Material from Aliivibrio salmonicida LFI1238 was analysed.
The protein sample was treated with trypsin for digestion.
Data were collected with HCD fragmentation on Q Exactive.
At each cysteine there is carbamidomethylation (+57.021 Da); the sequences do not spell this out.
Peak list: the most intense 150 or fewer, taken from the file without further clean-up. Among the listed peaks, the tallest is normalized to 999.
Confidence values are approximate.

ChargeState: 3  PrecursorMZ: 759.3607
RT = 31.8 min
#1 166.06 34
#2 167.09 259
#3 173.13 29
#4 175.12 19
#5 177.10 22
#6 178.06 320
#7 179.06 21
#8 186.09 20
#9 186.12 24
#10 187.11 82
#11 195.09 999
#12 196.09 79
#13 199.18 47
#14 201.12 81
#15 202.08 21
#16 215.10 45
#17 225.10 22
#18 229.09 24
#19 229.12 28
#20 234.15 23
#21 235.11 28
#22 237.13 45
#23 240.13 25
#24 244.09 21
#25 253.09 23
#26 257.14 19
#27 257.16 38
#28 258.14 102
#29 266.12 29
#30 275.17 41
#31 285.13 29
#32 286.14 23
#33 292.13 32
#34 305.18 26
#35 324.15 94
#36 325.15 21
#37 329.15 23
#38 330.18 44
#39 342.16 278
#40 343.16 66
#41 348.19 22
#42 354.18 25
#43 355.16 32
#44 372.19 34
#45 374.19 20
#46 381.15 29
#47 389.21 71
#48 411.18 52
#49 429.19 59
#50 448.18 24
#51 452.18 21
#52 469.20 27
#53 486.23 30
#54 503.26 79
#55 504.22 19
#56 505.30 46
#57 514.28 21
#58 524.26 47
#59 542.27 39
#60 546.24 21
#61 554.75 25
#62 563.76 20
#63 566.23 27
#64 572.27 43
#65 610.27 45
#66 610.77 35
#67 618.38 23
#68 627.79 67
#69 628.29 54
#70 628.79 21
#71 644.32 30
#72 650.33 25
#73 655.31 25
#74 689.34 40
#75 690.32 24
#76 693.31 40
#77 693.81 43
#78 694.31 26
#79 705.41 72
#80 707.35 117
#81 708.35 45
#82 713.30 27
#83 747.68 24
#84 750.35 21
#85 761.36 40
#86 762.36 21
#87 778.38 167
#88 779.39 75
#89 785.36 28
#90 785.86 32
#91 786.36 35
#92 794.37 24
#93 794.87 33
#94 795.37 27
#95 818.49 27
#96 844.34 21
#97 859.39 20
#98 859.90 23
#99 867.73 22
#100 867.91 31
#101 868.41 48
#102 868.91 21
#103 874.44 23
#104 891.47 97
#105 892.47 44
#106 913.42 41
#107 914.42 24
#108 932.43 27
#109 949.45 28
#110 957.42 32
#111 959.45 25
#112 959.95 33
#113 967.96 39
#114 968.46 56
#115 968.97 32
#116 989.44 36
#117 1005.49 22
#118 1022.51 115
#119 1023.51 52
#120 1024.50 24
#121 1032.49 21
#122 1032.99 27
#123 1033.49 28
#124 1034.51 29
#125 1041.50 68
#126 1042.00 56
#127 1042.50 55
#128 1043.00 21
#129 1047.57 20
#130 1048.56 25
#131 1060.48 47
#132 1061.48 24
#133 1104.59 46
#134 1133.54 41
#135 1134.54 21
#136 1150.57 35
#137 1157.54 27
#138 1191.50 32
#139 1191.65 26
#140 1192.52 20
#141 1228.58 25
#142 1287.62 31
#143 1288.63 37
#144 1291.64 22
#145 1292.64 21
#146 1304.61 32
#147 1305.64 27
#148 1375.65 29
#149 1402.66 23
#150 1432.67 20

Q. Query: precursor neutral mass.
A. Mass (neutral) 2275.060 Da, computed as (m/z − 1.00728) × 3.

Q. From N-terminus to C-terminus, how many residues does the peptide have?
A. Length: 20 residues.

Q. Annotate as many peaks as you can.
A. 275.17 -> y2 | 389.21 -> y3 | 503.26 -> y4 | 650.33 -> y5 | 707.35 -> y6 | 354.18 -> y6 2+ | 778.38 -> y7 | 891.47 -> y8 | 1022.51 -> y9 | 1150.57 -> y10 | 1287.62 -> y11 | 644.32 -> y11 2+ | 1402.66 -> y12 | 794.37 -> y14 2+ | 867.91 -> y15 2+ | 967.96 -> y17 2+ | 1041.50 -> y18 2+ | 195.09 -> b2 | 342.16 -> b3 | 429.19 -> b4 | 542.27 -> b5 | 689.34 -> b6 | 989.44 -> b9 | 563.76 -> b10 2+ | 627.79 -> b11 2+ | 693.31 -> b12 2+ | 785.36 -> b14 2+ | 257.16 -> y2-H2O | 258.14 -> y2-NH3 | 372.19 -> y3-NH3 | 486.23 -> y4-NH3 | 690.32 -> y6-NH3 | 761.36 -> y7-NH3 | 874.44 -> y8-NH3 | 1005.49 -> y9-NH3 | 1133.54 -> y10-NH3 | 785.86 -> y14-NH3 2+ | 859.39 -> y15-NH3 2+ | 959.45 -> y17-NH3 2+ | 1032.49 -> y18-H2O 2+ | 324.15 -> b3-H2O | 411.18 -> b4-H2O | 524.26 -> b5-H2O | 554.75 -> b10-H2O 2+ | 167.09 -> a2 | 514.28 -> a5 | 173.13 -> int. SL-CO | 186.09 -> int. GQ | 201.12 -> int. SL | 225.10 -> int. DH-CO | 229.09 -> int. NN | 235.11 -> int. FS | 244.09 -> int. QD | 253.09 -> int. DH | 257.14 -> int. HF-CO | 266.12 -> int. HQ | 285.13 -> int. HF | 330.18 -> int. FSL-H2O | 348.19 -> int. FSL | 381.15 -> int. QDH | 448.18 -> int. FGQD | 504.22 -> int. FNNQ | 196.09 -> b2 isotope | 325.15 -> b3-H2O isotope | 343.16 -> b3 isotope | 628.29 -> b11 2+ isotope | 628.79 -> b11 2+ 2nd isotope | 693.81 -> b12 2+ isotope | 694.31 -> b12 2+ 2nd isotope | 708.35 -> y6 isotope | 762.36 -> y7-NH3 isotope | 779.39 -> y7 isotope | 786.36 -> y14-NH3 2+ isotope | 794.87 -> y14 2+ isotope | 795.37 -> y14 2+ 2nd isotope | 859.90 -> y15-NH3 2+ isotope | 868.41 -> y15 2+ isotope | 868.91 -> y15 2+ 2nd isotope | 892.47 -> y8 isotope | 959.95 -> y17-NH3 2+ isotope | 968.46 -> y17 2+ isotope | 968.97 -> y17 2+ 2nd isotope | 1023.51 -> y9 isotope | 1032.99 -> y18-H2O 2+ isotope | 1033.49 -> y18-H2O 2+ 2nd isotope | 1042.00 -> y18 2+ isotope | 1042.50 -> y18 2+ 2nd isotope | 1043.00 -> y18 2+ 3rd isotope | 1134.54 -> y10-NH3 isotope | 1288.63 -> y11 isotope

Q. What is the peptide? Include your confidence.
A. GHFSLFGQDHQMIAGFNNQK
How sure: firm
Also possible: none in contention

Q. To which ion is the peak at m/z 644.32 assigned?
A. m/z 644.32 is y11 2+: the last 11 residues (HQMIAGFNNQK), charge 2+.

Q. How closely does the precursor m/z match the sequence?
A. Theory gives m/z 759.3604; the error is then +0.4 ppm.